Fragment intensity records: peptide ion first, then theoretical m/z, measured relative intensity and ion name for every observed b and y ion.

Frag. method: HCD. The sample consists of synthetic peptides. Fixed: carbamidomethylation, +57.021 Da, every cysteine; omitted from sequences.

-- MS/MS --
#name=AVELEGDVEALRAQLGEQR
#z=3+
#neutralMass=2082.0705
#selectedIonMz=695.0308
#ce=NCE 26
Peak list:
171.113 42 = b2
300.155 37 = b3
303.178 4 = y2
413.239 11 = b4
479.265 6 = y8^2+
489.242 3 = y4
535.807 4 = y9^2+
542.282 7 = b5
571.325 11 = y10^2+
602.326 2 = y5
635.847 21 = y11^2+
685.381 20 = y12^2+
714.330 2 = b7
742.894 12 = y13^2+
771.405 100 = y14^2+
801.421 2 = y7
813.399 1 = b8
835.926 98 = y15^2+
892.469 68 = y16^2+
956.990 86 = y17^2+

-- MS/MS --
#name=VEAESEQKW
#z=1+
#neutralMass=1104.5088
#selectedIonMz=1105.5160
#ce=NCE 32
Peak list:
229.118 92 = b2
300.155 56 = b3
333.192 100 = y2
429.198 57 = b4
461.251 49 = y3
516.230 31 = b5
590.293 20 = y4
645.273 46 = b6
677.325 57 = y5
773.331 48 = b7
806.368 25 = y6
877.405 46 = y7
901.426 31 = b8

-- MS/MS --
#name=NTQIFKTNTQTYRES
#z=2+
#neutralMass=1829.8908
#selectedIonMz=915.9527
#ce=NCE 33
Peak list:
216.098 28 = b2
344.156 80 = b3
391.194 9 = y3
457.241 35 = b4
554.257 11 = y4
604.309 5 = b5
614.302 13 = y10^2+
655.305 17 = y5
687.836 13 = y11^2+
744.378 6 = y12^2+
783.363 10 = y6
798.910 3 = b13^2+
808.407 8 = y13^2+
833.452 5 = b7
858.931 11 = y14^2+
863.431 3 = b14^2+
884.411 18 = y7
998.454 38 = y8
1099.501 100 = y9
1176.601 1 = b10
1227.596 64 = y10
1374.665 99 = y11
1487.749 28 = y12
1615.807 7 = y13

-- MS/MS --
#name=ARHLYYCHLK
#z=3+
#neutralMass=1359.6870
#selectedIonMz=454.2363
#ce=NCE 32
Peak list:
147.113 21 = y1
183.106 14 = b3^2+
228.146 26 = b2
239.648 12 = b4^2+
260.197 13 = y2
279.147 3 = y4^2+
321.180 10 = b5^2+
360.679 6 = y5^2+
365.204 100 = b3
397.256 21 = y3
402.711 4 = b6^2+
442.210 6 = y6^2+
478.288 71 = b4
482.727 8 = b7^2+
498.752 2 = y7^2+
551.256 9 = b8^2+
557.286 26 = y4
567.282 1 = y8^2+
641.352 21 = b5
720.350 38 = y5
804.415 10 = b6
883.413 17 = y6
964.446 15 = b7
996.497 2 = y7
1101.505 2 = b8

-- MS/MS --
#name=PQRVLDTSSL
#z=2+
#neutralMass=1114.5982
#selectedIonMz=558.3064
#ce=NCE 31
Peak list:
132.102 52 = y1
219.134 100 = y2
226.119 10 = b2
297.690 5 = b5^2+
306.166 8 = y3
355.203 50 = b6^2+
382.220 15 = b3
405.727 31 = b7^2+
449.243 21 = b8^2+
481.288 13 = b4
492.759 8 = b9^2+
594.372 35 = b5
709.399 84 = b6
810.447 46 = b7
890.494 13 = y8
897.479 74 = b8
984.511 35 = b9
1018.553 11 = y9

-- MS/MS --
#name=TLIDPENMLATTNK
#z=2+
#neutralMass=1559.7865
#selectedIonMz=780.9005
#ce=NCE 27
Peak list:
147.113 2 = y1
215.139 100 = b2
261.156 4 = y2
328.223 11 = b3
362.203 6 = y3
443.250 19 = b4
463.251 12 = y4
534.288 14 = y5
559.779 52 = y10^2+
617.293 8 = y11^2+
647.372 10 = y6
673.835 4 = y12^2+
730.377 1 = y13^2+
778.413 5 = y7
892.456 10 = y8
914.429 1 = b8
1021.498 4 = y9
1118.551 64 = y10
1233.578 42 = y11
1346.662 21 = y12

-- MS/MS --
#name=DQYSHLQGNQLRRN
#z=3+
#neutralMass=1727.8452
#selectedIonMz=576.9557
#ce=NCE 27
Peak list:
133.061 19 = y1
244.093 49 = b2
407.156 8 = b3
429.239 6 = y7^2+
493.268 13 = y8^2+
494.188 3 = b4
549.810 26 = y9^2+
618.339 40 = y10^2+
631.247 4 = b5
661.855 78 = y11^2+
743.387 100 = y12^2+

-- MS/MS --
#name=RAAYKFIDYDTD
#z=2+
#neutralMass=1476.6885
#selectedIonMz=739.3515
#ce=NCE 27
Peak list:
228.146 1 = b2
235.092 21 = y2
299.183 4 = b3
350.119 6 = y3
369.208 2 = b6^2+
425.750 7 = b7^2+
462.246 11 = b4
483.264 20 = b8^2+
513.183 7 = y4
564.795 22 = b9^2+
590.341 21 = b5
622.309 100 = b10^2+
628.210 6 = y5
672.833 28 = b11^2+
737.409 15 = b6
741.294 4 = y6
850.493 29 = b7
888.362 3 = y7
965.520 27 = b8
1016.457 3 = y8
1128.584 5 = b9
1243.611 9 = b10

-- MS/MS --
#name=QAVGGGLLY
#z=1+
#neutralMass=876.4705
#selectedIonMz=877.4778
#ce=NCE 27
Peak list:
200.103 21 = b2
295.165 26 = y2
299.171 42 = b3
356.193 21 = b4
408.249 5 = y3
413.214 18 = b5
470.236 32 = b6
522.292 3 = y5
579.314 32 = y6
583.320 100 = b7
678.382 66 = y7
696.404 71 = b8
749.419 3 = y8

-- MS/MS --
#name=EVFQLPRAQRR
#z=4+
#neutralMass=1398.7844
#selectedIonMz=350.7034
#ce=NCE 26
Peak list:
175.119 8 = y1
229.118 1 = b2
261.828 4 = y6^3+
299.523 20 = y7^3+
342.209 29 = y8^3+
391.232 100 = y9^3+
392.238 18 = y6^2+
424.255 3 = y10^3+
448.780 23 = y7^2+
512.810 16 = y8^2+

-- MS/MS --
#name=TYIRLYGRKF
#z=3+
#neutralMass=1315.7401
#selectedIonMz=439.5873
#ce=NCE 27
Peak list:
166.086 3 = y1
265.118 4 = b2
470.280 6 = y7^2+
507.304 4 = y4
526.822 100 = y8^2+
576.338 2 = b9^2+
608.353 52 = y9^2+
647.388 1 = b5
670.367 2 = y5
783.451 1 = y6

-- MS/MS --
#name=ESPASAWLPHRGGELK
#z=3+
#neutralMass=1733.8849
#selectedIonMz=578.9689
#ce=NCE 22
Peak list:
217.082 19 = b2
260.197 13 = y2
447.251 42 = y8^2+
503.793 26 = y9^2+
596.833 58 = y10^2+
632.352 48 = y11^2+
675.867 74 = y12^2+
759.912 100 = y14^2+
893.495 3 = y8